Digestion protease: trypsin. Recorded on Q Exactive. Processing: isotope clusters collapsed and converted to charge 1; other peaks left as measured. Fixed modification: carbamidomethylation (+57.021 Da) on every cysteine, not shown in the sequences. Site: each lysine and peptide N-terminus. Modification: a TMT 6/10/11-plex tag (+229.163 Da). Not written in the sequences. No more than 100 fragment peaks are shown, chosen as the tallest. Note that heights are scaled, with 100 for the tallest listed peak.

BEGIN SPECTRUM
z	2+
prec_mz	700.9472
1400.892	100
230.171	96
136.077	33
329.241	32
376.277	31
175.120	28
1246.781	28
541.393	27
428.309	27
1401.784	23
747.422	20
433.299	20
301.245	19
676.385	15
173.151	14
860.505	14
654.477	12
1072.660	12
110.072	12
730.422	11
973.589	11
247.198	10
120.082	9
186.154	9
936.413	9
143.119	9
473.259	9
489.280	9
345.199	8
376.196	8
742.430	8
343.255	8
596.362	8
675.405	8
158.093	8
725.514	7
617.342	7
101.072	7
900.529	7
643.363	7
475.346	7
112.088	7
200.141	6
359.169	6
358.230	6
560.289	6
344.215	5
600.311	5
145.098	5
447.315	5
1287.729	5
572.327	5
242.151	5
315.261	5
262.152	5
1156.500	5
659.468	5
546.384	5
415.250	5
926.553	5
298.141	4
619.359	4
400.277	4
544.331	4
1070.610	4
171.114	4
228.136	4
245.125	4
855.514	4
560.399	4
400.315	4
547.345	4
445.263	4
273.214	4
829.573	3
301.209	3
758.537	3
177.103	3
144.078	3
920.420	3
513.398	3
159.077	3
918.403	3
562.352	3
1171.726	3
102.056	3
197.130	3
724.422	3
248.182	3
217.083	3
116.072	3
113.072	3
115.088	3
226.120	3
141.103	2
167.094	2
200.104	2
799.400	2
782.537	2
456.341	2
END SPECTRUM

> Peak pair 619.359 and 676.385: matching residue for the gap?
That is a gap of 57.026, so it matches glycine (G) (residue mass 57.021).

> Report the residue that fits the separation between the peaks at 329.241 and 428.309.
Peak-to-peak difference 99.068; matches valine (V), residue mass 99.068.

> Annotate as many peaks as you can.
mz,ion
102.056,imm. E
230.171,whole tag
242.151,int(IAG)
301.245,a(1)
329.241,b(1)
376.277,y(1)
400.315,a(2)
428.309,b(2)
433.299,y(2)
513.398,a(3)
541.393,b(3)
544.331,y(3)-18
619.359,y(4)
654.477,b(4)
676.385,y(5)
725.514,b(5)
747.422,y(6)
782.537,b(6)
860.505,y(7)
973.589,y(8)
1072.660,y(9)
1400.892,precursor

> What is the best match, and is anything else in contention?
VVLIAGGEGK
How sure: 0.99
Other possibilities: -

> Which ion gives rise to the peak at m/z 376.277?
m/z 376.277: y(1), the last residue (K), charge 1+.

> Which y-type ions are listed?
y1, y2, y4, y5, y6, y7, y8 and y9.

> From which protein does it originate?
UDP-N-acetylmuramoylalanine--D-glutamate ligase (murD, Q0K6M2), residues 395 to 404.